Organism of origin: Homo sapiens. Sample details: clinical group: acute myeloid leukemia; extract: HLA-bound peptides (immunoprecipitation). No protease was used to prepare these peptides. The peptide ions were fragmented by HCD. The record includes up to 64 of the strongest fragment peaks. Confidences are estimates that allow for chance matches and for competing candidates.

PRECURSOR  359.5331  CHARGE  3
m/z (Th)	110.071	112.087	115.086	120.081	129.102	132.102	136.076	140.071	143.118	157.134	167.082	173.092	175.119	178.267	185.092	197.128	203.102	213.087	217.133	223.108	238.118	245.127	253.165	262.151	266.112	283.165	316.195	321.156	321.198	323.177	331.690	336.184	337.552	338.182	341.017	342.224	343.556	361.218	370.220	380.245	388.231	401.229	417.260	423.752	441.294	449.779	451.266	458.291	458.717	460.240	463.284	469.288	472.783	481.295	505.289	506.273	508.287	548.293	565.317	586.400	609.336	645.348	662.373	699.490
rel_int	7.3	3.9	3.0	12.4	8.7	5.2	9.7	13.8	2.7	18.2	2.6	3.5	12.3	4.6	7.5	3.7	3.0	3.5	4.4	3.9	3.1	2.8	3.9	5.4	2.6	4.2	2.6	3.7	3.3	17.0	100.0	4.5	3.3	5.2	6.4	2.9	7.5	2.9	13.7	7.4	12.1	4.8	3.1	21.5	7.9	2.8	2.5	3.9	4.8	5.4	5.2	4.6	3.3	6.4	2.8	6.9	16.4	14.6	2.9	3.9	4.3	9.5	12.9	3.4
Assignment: ETAIPFRSR (confidence 0.99)
Modifications: none | Formula: C47H77N15O14 | Theoretical neutral mass: 1075.5774 Da | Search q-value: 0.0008 | Protein: Poly(A) RNA polymerase, mitochondrial (MTPAP, Q9NVV4) | Location: 139-147 | Precursor neutral mass: 1075.577 Da
Fragment ions: 112.087 [imm R-NH3], 120.081 [imm F], 173.092 [int TA], 175.119 [y1], 203.102 [a2], 213.087 [b2-H2O], 245.127 [y2-NH3], 262.151 [y2], 283.165 [y4 2+], 323.177 [y5-NH3 2+], 331.690 [y5 2+], 388.231 [y6 2+], 401.229 [y3-NH3], 423.752 [y7 2+], 548.293 [y4-NH3], 565.317 [y4], 645.348 [y5-NH3], 662.373 [y5]